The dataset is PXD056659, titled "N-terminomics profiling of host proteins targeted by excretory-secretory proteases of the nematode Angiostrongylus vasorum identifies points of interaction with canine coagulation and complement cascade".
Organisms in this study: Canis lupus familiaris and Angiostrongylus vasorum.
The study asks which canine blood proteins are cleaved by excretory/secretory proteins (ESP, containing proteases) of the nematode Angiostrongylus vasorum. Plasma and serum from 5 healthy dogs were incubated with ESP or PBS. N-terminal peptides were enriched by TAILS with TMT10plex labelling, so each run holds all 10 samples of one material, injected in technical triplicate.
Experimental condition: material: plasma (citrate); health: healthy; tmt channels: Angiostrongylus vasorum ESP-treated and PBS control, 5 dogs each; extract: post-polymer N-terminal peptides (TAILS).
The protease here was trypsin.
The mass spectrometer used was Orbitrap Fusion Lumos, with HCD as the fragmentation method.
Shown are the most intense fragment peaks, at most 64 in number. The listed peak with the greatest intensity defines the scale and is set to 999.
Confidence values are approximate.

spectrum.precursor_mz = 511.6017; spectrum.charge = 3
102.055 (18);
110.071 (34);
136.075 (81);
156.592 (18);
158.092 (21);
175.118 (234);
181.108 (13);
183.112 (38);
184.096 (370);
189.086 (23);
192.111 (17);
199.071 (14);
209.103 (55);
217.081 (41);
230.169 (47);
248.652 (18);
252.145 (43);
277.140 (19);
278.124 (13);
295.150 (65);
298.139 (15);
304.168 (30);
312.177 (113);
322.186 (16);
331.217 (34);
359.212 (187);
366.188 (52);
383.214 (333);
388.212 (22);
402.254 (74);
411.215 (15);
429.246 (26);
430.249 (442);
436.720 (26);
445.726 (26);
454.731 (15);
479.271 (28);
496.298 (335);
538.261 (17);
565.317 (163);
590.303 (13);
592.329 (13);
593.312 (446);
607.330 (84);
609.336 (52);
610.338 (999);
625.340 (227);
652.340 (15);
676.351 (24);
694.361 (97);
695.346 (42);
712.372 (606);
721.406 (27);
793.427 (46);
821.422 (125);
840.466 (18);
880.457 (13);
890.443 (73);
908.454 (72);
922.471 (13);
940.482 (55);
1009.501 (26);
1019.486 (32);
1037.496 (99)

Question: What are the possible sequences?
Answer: [TMT6plex]-EAYK[Succinyl]SEIAHR
Assignment confidence: probable, 90%
Alternative assignments: none

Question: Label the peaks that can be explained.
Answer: 102.055 = E immonium; 110.071 = H immonium; 136.075 = Y immonium; 156.592 = y2++; 158.092 = y1-NH3; 175.118 = y1; 181.108 = AH-CO internal; 189.086 = SE-CO internal; 192.111 = y3++; 199.071 = SE-H2O internal; 209.103 = AH internal; 217.081 = SE internal; 230.169 = tag ion; 248.652 = y4++; 295.150 = y2-NH3; 304.168 = y5-H2O++; 312.177 = y2; 322.186 = IAH internal; 331.217 = a1; 359.212 = b1; 366.188 = y3-NH3; 383.214 = y3; 402.254 = a2; 411.215 = b4++; 430.249 = b2; 445.726 = b5-H2O++; 454.731 = b5++; 479.271 = y4-NH3; 496.298 = y4; 565.317 = a3; 593.312 = b3; 607.330 = y5-H2O; 625.340 = y5; 694.361 = y6-H2O; 695.346 = y6-NH3; 712.372 = y6; 793.427 = a4; 821.422 = b4; 880.457 = a5; 890.443 = b5-H2O; 908.454 = b5; 922.471 = y7-H2O; 940.482 = y7; 1009.501 = a6; 1019.486 = b6-H2O; 1037.496 = b6

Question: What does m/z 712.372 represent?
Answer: m/z 712.372 is labelled y6, which refers to the last 6 residues (SEIAHR), charge 1+.